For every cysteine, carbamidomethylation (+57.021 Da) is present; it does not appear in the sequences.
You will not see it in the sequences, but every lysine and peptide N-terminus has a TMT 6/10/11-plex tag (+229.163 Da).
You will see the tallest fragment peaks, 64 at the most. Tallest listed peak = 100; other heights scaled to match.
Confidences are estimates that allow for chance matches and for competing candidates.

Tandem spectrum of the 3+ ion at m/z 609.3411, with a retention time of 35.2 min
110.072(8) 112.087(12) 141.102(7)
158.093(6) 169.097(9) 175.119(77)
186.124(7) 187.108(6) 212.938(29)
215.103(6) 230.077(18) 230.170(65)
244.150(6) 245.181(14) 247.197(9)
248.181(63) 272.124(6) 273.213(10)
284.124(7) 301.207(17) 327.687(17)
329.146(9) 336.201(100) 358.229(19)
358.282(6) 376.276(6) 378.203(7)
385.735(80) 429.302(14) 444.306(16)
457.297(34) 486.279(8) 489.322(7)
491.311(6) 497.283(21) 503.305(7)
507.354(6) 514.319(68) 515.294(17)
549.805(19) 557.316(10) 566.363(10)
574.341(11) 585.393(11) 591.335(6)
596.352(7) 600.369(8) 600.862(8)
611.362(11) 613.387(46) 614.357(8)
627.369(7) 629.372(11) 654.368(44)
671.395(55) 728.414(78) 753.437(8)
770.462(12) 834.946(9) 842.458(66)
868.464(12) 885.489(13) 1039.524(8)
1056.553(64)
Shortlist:
1. AGVGVDNVDVPAATRR (near certain)
Formula: C74[13C]4H133N24[15N]O25
Precursor mass error: +0.3 ppm
Backbone bonds with an ion: 13 of 15
Source protein: D-3-phosphoglycerate dehydrogenase (Synpcc7942_1501, Q31N38)
Position in protein: 87-102
Organism: Synechococcus elongatus
Neutral mass: 1825.001 Da
Order not shown by the fragments: A13-R15
Assignments:
y_1: 175.119
y_4: 503.305
y_5: 574.341
y_6: 671.395
y_6^2+: 336.201
y_7: 770.462
y_7^2+: 385.735
y_8: 885.489
y_10^2+: 549.805
b_1: 301.207
b_2: 358.229
b_3: 457.297
b_4: 514.319
b_5: 613.387
b_6: 728.414
b_7: 842.458
b_9: 1056.553
y_1-NH3: 158.093
y_4-NH3: 486.279
y_5-NH3: 557.316
y_6-NH3: 654.368
y_6-NH3^2+: 327.687
y_7-NH3: 753.437
y_8-NH3: 868.464
b_9-NH3: 1039.524
a_1: 273.213
a_3: 429.302
a_5: 585.393
int. PA-CO: 141.102
int. PA: 169.097
int. VD-CO: 187.108
int. VD: 215.103
int. DN: 230.077
int. GVD: 272.124
int. VDN: 329.146
int. PAATR: 497.283
immonium R-NH3: 112.087
whole tag: 230.170

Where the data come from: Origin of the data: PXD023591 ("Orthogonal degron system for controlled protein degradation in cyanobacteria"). The sample is from Synechococcus elongatus PCC 7942 = FACHB-805. The sample: strain: PCC 7942; method: TMT labelling, nanoLC-MS/MS Q Exactive HF-X, HCD DDA; mixed conditions: uninduced, 2 h induced, 4 h induced degron system (3 replicates each). The digesting enzyme was trypsin.